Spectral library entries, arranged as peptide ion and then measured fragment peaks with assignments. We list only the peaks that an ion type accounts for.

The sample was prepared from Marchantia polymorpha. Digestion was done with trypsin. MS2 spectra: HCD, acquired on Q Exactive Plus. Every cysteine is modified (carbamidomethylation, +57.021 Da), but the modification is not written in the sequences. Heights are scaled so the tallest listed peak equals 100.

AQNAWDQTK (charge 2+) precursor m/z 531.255
147.112 10 y1
159.091 10 imm W
183.076 59 b2-NH3
200.102 85 b2
231.133 12 y2-NH3
243.108 17 internal QN
244.092 36 internal DQ
248.159 12 y2
297.118 12 b3-NH3
314.144 16 b3
359.191 11 y3-NH3
376.217 15 y3
385.179 11 b4
486.729 14 y8-H2O++
491.245 35 y4
677.323 43 y5
748.360 34 y6
845.377 20 y7-NH3
862.402 100 y7
973.435 16 y8-NH3
Confidence in the match: 0.99

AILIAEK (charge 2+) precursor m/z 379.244
129.102 17 y1-H2O
130.086 6 y1-NH3
147.112 14 y1
157.133 100 a2
185.128 30 b2
199.180 16 internal IL-CO
201.086 4 internal AE
227.175 14 internal IL
258.144 11 y2-H2O
276.154 11 y2
287.184 1 y5++
298.212 10 b3
314.171 3 internal IAE
347.191 36 y3
427.254 3 internal LIAE
460.275 22 y4
573.359 63 y5
686.444 3 y6
Confidence in the match: 0.99